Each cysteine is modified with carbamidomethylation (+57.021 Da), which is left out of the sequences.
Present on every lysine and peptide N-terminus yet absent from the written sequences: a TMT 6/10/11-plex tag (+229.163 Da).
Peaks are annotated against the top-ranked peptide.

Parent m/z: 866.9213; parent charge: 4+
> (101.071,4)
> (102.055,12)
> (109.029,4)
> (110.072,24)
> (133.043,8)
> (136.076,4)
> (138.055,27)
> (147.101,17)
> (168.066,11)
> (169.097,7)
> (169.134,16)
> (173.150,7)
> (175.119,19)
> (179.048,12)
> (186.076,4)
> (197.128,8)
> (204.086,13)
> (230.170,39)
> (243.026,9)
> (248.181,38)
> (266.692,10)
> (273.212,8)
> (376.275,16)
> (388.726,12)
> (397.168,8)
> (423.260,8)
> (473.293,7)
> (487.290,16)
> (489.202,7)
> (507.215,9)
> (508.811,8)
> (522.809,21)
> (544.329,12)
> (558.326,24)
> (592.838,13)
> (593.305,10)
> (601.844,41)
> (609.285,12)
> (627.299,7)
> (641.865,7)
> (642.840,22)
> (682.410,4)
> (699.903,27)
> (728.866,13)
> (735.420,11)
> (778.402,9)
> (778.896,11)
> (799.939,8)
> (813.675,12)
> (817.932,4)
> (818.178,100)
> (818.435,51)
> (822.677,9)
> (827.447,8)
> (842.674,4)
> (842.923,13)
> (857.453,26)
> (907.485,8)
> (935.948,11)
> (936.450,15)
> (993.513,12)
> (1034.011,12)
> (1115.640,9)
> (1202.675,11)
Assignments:
  175.119 y1 +R
  266.692 y2(2+) +K
  388.726 y4(2+) +DE
  423.260 b3(2+) +KEE
  487.290 b4(2+) +Q
  522.809 b5(2+) +A
  1115.640 b6 +A
  558.326 b6(2+)
  1202.675 b7 +S
  601.844 b7(2+)
  699.903 b9(2+) +PV
  735.420 b10(2+) +A
  799.939 b11(2+) +E
  857.453 b12(2+) +D
  592.838 b7-18(2+)
  101.071 immonium Q
  102.055 immonium E
  230.170 whole tag
Sequence: KEEQAASPVAEDVGDVGVS(ph)S(ph)DDEKR
Certainty: 99%
Precursor mass error: +5.6 ppm; Backbone bonds with an ion: 12 of 24; Protein match: Phosphatidate phosphatase LPIN2 (Lpin2, Q99PI5); Location: 168-192; Taxon: Mus musculus

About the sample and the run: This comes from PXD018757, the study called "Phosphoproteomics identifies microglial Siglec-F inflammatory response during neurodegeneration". The sample was prepared from Mus musculus. Sample details: method: TMT labelled, phosphopeptide enrichment, LC-MS/MS. Digestion enzyme: trypsin. Note that fragmentation was by HCD.